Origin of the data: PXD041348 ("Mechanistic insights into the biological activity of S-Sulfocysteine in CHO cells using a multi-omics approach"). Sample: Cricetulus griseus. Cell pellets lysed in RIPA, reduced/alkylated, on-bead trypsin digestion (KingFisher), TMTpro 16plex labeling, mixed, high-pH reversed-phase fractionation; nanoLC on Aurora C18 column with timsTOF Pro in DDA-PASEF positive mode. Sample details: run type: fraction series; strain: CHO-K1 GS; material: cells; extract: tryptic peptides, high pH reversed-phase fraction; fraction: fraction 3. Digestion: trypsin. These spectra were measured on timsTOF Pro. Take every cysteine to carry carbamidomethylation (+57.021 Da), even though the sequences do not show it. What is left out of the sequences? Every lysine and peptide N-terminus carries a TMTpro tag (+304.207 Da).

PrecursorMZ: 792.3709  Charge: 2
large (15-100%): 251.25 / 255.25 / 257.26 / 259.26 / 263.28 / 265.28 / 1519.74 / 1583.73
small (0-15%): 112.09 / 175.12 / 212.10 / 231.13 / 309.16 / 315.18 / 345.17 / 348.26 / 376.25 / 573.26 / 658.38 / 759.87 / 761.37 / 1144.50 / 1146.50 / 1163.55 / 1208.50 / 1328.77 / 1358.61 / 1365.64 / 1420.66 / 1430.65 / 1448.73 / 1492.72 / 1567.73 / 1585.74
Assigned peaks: y1 +R = 175.12 | y11 = 1208.50 | b1 +A = 376.25 | b5 = 658.38 | y11-CH4SO = 1144.50 | a1 = 348.26 | prec = 1583.73 | imm(R-NH3) = 112.09
Call: APGGACM[+15.9949]QNAMR
Confidence: tentative, 55%
Other contenders: APGGACMQNAM[+15.9949]R (speculative, 30%)
Measured neutral mass: 1582.727 Da